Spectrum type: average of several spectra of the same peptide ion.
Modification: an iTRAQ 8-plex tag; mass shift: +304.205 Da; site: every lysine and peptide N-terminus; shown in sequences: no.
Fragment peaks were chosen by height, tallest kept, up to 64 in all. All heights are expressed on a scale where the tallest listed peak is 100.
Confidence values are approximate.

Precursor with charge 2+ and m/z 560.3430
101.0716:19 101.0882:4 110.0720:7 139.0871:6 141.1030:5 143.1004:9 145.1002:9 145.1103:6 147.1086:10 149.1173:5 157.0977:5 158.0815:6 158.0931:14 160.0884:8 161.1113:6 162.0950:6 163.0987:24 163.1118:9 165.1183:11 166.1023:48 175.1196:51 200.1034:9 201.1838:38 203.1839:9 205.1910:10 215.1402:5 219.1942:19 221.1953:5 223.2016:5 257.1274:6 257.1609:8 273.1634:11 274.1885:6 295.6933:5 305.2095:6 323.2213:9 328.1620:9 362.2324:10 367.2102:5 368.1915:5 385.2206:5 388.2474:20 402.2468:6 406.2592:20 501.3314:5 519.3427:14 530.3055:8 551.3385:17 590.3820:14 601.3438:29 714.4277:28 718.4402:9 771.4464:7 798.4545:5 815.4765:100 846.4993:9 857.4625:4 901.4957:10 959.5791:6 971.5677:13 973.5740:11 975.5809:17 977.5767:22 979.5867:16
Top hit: TIAQQVR
Probability: 0.99
PTMs: only the fixed ones; Calculated monoisotopic mass: 1118.6715 Da; Matched intensity: 33%; Cleavages seen: 6 of 6; Source protein: Bifunctional protein FolD (folD, P24186)
Peak identities:
- 101.0716: imm(Q)
- 158.0931: y1-NH3
- 175.1196: y1
- 257.1609: y2-NH3
- 274.1885: y2
- 305.2095: tag ion
- 328.1620: AQQ internal
- 385.2206: y3-NH3
- 402.2468: y3
- 406.2592: b1
- 501.3314: b2-H2O
- 519.3427: b2
- 530.3055: y4
- 551.3385: prec-H2O²⁺
- 590.3820: b3
- 601.3438: y5
- 714.4277: y6
- 718.4402: b4
- 846.4993: b5

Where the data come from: Sample: Escherichia coli. Fragmented using HCD.